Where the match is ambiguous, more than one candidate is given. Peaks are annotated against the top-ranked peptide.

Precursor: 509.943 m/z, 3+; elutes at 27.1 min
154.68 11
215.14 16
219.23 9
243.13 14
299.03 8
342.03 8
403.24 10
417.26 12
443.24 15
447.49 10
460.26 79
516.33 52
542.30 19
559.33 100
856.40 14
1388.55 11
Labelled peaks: {"y3": 403.24, "y4": 460.26, "y5": 559.33, "b2": 243.13, "b8": 856.40, "y4-NH3": 443.24, "y5-NH3": 542.30, "a2": 215.14}
Sequence: LEEVEANAIVGGK[Carbamyl]R, probability 0.40
Precursor neutral mass: 1526.807 Da

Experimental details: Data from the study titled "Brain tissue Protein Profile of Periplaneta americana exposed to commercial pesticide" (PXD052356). The sample is from Periplaneta americana. Conditions of this sample: material: brain tissue; treatment: commercial pesticide (Laxman Rekha). Digestion was done with trypsin. The instrument in this experiment was Q Exactive; ions were fragmented by HCD.